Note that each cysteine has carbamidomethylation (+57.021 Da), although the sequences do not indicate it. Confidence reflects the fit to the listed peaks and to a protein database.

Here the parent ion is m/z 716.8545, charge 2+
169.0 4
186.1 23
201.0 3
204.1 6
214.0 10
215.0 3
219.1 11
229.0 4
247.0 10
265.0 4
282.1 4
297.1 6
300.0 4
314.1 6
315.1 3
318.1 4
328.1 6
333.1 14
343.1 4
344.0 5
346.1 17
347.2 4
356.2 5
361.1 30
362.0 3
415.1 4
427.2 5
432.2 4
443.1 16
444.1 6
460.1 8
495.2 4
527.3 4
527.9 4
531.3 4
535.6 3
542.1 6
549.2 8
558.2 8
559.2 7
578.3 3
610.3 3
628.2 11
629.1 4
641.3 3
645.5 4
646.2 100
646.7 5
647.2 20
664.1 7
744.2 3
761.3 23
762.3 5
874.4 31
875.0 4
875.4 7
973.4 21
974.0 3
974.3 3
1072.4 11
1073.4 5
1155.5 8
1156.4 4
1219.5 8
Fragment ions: a2 or y2-H2O = 186.1, y2 = 204.1, b2 = 214.0, y3 or a3 = 333.1, b3-H2O = 343.1, b3-NH3 = 344.0, b3 = 361.1, b3 isotope = 362.0, a4 = 432.2, b4-NH3 = 443.1, b4 = 460.1, b5-NH3 = 542.1, y5 = 549.2, b5 = 559.2, y11++ = 610.3, y6-H2O = 628.2, y6 = 646.2, y7-NH3 = 744.2, y7 = 761.3, y7 isotope = 762.3, y8 = 874.4, y9 = 973.4, y10 = 1072.4, y10 isotope = 1073.4, y11 = 1219.5
Proposed peptide: NVM(ox)VVLDPSEEGK
Estimated confidence: 0.99
PTMs: oxidation on M3 | Chemical formula: C60H101N15O23S | Mass error: +2.0 ppm | Intensity explained: 63% | From protein: UspA (Tery_4503, Q10W85) | Precursor neutral mass: 1431.694 Da | Order not fixed by the main ion series: N1-V2, S9-E11, G12-K13

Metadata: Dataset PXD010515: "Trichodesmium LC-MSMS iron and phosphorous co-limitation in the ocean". The sample originates from Trichodesmium erythraeum IMS101. The sample: strain: IMS101. Protease: trypsin. The instrument used was Orbitrap Fusion. Low-resolution MS/MS; allow 0.5 m/z on fragment masses.